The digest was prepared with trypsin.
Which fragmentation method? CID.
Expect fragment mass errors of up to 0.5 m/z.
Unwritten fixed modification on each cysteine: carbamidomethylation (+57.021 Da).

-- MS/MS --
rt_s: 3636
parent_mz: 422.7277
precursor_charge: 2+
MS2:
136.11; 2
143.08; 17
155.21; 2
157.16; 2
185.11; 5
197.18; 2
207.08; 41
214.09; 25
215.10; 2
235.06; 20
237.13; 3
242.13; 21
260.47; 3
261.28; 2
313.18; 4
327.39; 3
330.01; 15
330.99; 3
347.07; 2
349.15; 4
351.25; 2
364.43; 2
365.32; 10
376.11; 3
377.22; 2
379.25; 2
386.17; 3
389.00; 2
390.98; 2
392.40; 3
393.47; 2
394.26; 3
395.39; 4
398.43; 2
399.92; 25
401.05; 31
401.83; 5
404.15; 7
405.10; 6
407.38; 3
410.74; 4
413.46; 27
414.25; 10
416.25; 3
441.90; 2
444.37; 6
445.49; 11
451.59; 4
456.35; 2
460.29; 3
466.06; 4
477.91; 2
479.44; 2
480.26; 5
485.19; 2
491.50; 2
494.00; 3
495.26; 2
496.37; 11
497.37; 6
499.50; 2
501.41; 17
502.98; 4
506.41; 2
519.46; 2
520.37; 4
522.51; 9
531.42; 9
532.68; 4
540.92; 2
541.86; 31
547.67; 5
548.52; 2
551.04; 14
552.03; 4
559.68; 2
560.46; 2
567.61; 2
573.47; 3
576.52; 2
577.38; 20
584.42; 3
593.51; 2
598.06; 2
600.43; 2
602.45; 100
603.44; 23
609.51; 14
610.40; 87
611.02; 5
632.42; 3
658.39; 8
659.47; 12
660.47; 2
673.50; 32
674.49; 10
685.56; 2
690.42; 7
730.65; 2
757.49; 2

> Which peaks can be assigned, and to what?
155.21 = y1 +K[Label:13C(6)15N(2)], 365.32 = y3 +PI, 496.37 = y4 +M, 610.40 = y5 +N, 235.06 = b2 +SF, 349.15 = b3 +N, 480.26 = b4 +M, 577.38 = b5 +P, 690.42 = b6 +I, 207.08 = a2

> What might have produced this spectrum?
SFNMPIK[Label:13C(6)15N(2)] (99%)

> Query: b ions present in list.
b2, b3, b4, b5 and b6.

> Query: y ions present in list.
y1, y3, y4 and y5.

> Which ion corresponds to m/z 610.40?
Peak at m/z 610.40, assigned y5: the last 5 residues (NMPIK), charge 1+.